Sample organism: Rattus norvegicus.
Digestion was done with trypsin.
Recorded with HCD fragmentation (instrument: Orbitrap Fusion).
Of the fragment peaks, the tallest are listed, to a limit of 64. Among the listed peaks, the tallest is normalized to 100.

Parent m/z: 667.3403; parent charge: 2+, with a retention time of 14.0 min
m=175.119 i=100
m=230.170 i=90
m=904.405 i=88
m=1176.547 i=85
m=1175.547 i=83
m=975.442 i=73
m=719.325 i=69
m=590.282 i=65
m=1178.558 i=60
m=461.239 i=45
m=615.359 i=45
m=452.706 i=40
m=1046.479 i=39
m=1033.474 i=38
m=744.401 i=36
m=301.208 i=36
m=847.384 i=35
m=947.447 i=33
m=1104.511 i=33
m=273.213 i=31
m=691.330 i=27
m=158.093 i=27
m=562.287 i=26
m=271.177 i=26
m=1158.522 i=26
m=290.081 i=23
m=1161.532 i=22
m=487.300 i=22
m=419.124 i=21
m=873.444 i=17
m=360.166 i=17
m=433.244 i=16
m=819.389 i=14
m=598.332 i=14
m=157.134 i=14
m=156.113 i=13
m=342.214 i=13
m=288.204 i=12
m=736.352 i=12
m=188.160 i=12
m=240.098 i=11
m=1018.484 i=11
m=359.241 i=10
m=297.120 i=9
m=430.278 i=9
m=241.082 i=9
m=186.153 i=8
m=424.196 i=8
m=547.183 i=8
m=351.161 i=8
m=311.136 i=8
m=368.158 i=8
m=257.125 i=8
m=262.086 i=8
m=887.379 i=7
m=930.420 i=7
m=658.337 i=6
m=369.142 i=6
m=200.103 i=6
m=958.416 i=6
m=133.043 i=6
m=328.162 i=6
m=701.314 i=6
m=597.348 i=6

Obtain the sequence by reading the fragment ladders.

A neutral mass of 1332.666 Da follows from the precursor at m/z 667.3403 with charge 2+.

y series, read from the C-terminus, starting from water plus a proton (19.018):
y1 175.119: +156.101 = R
y2 288.204: +113.085 = L/I
y3 359.241: +71.037 = A
y4 430.278: +71.037 = A
y5 487.300: +57.022 = G
y6 615.359: +128.059 = Q
y7 744.401: +129.042 = E
y8 873.444: +129.043 = E
y9 1033.474: +160.030 = C(+57.02)
Last y ion to MH+: 300.20 = A with the terminal +229.16

We read the b series from the N-terminus, starting from a proton (1.007):
b1 301.208: +300.201 = A with the terminal +229.16
b2 461.239: +160.031 = C(+57.02)
b3 590.282: +129.043 = E
b4 719.325: +129.043 = E
b5 847.384: +128.059 = Q
b6 904.405: +57.021 = G
b7 975.442: +71.037 = A
b8 1046.479: +71.037 = A
From the last b ion to the whole peptide (MH+, less water): 269.18 = a gap consistent with L/I + R

Peptide matched to the spectrum: (tmt)-AC(cam)EEQGAALR, computed mass 1332.666 Da. Telling L from I takes more than these masses.

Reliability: confident
Matched peaks:
y(1)	175.119
intact tag	230.170
b(6)	904.405
b(7)	975.442
b(4)	719.325
b(3)	590.282
b(2)	461.239
y(6)	615.359
b(8)	1046.479
y(9)	1033.474
y(7)	744.401
b(1)	301.208
b(5)	847.384
a(7)	947.447
a(1)	273.213
a(4)	691.330
y(1)-NH3	158.093
a(3)	562.287
y(2)-NH3	271.177
internal C(cam)E	290.081
y(5)	487.300
internal C(cam)EE	419.124
y(8)	873.444
a(2)	433.244
a(5)	819.389
y(6)-NH3	598.332
y(3)-NH3	342.214
y(2)	288.204
a(8)	1018.484
y(3)	359.241
y(4)	430.278
internal C(cam)EEQ	547.183
internal QGA	257.125
internal C(cam)E-CO	262.086
b(6)-NH3	887.379
precursor-H2O(2+)	658.337
internal GAA	200.103
b(7)-NH3	958.416
imm. C(cam)	133.043
internal QGAA	328.162
b(4)-H2O	701.314